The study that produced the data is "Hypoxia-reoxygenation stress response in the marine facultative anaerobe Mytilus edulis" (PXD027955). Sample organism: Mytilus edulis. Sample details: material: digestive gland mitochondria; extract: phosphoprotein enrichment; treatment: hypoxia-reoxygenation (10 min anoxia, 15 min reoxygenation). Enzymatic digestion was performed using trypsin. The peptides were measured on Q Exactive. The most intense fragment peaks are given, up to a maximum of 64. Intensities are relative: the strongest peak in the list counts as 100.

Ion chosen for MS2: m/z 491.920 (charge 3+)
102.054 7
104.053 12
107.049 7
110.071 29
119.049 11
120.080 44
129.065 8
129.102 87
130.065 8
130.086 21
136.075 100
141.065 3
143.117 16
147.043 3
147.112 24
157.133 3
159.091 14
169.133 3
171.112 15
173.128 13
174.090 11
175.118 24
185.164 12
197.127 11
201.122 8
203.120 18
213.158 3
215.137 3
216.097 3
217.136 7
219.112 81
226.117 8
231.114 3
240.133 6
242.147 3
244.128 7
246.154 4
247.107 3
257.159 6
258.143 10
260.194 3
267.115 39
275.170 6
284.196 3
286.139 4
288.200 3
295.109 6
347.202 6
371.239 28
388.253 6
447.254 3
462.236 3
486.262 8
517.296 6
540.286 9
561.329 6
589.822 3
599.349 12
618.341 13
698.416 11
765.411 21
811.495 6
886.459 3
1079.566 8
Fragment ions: 175.118 -> y1 +R | 246.154 -> y2 +A | 347.202 -> y3 +T | 561.329 -> y5 +TL | 242.147 -> b2 +QI | 486.262 -> y8-H2O^2+ | 102.054 -> Imm-E | 159.091 -> Imm-W
Possible identities:
#1 QINEQWNTLTAR (confidence 0.70)
#2 other (confidence 0.30)
Observed mass: 1472.738 Da